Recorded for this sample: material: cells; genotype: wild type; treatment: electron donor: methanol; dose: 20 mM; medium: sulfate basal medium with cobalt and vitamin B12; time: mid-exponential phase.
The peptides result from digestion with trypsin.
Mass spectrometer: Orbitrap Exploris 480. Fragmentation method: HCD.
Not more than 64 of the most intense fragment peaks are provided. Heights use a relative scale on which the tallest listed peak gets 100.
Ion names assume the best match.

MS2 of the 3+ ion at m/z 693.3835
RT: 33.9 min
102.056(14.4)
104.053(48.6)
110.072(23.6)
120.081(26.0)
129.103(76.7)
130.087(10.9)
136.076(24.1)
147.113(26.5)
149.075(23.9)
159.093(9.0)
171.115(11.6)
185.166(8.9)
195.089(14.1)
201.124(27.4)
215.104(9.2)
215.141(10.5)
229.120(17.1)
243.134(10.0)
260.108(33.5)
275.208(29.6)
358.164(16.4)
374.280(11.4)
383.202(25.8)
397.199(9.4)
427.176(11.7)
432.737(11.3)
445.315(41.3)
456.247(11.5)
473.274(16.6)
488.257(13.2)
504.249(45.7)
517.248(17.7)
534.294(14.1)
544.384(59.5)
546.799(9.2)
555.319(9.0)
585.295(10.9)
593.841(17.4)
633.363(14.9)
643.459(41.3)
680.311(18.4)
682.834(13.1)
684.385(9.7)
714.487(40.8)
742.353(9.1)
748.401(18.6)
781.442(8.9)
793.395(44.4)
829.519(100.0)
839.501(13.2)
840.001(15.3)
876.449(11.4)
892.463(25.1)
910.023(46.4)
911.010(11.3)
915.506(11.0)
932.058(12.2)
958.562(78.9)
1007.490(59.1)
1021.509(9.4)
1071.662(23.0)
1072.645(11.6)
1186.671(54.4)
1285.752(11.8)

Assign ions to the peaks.
102.056 immonium E; 104.053 immonium M; 129.103 y1-H2O; 130.087 y1-NH3; 136.076 immonium Y; 147.113 y1; 171.115 internal-AV; 201.124 internal-DL-CO; 215.104 internal-VD; 215.141 internal-LE-CO; 229.120 internal-DL; 243.134 internal-LE; 260.108 b2; 275.208 y2; 358.164 internal-DLE; 374.280 y3; 397.199 b6^2; 445.315 y4; 504.249 b8^2; 517.248 b4; 534.294 internal-KEYL; 544.384 y5; 593.841 y11^2; 643.459 y6; 680.311 b5; 682.834 b11^2; 714.487 y7; 781.442 y14^2; 793.395 b6; 829.519 y8; 892.463 b7; 910.023 y16^2; 958.562 y9; 1007.490 b8; 1186.671 y11; 1285.752 y12

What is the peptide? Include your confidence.
MQKEYLVDLEDAVVAVKK
Estimated probability: 99%
Not ruled out: nothing close

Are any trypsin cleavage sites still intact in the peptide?
2 left uncut: after K3 and K17.

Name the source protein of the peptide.
DUF1269 domain-containing protein (C3Y92_15090, A0A4P6HMQ2, Solidesulfovibrio carbinolicus), residues 25 to 42.

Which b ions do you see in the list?
b2, b4, b5, b6, b7, b8 and b11.